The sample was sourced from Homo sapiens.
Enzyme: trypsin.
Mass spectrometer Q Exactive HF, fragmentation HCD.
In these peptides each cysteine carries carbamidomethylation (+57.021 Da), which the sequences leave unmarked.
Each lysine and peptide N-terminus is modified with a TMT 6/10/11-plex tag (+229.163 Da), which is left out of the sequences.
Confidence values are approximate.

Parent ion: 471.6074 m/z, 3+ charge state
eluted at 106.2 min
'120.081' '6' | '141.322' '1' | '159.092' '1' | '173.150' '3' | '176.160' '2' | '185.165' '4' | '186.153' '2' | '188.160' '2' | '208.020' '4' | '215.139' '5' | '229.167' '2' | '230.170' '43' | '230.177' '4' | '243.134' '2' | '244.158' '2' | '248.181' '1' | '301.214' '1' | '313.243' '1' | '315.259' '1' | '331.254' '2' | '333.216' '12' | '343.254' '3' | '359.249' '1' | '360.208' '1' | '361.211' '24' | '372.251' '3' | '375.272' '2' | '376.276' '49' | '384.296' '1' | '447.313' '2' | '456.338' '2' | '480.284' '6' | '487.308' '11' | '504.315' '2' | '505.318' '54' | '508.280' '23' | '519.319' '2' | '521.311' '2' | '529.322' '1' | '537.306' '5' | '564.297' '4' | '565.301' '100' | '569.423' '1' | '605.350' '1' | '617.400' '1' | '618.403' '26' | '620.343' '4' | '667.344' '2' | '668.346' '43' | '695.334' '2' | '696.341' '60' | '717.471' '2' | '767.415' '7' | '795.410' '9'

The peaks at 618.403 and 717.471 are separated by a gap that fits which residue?
Between the peaks lies a gap of 99.068, matching valine (V), for which the residue mass is 99.068.

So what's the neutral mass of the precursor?
Multiplying (m/z − 1.00728) by 3 gives a neutral mass of 1411.800 Da.

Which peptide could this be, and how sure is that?
MFGMVLEK
Estimated confidence: 99%

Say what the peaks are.
  376.276 y1
  505.318 y2
  618.403 y3
  717.471 y4
  361.211 b1
  508.280 b2
  565.301 b3
  696.341 b4
  795.410 b5
  359.249 y1-NH3
  487.308 y2-H2O
  244.158 y2-H2O(2+)
  333.216 a1
  480.284 a2
  537.306 a3
  668.346 a4
  767.415 a5
  215.139 internal LE-CO
  243.134 internal LE
  120.081 imm. F
  230.170 cleaved tag

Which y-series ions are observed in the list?
y1, y2, y3 and y4.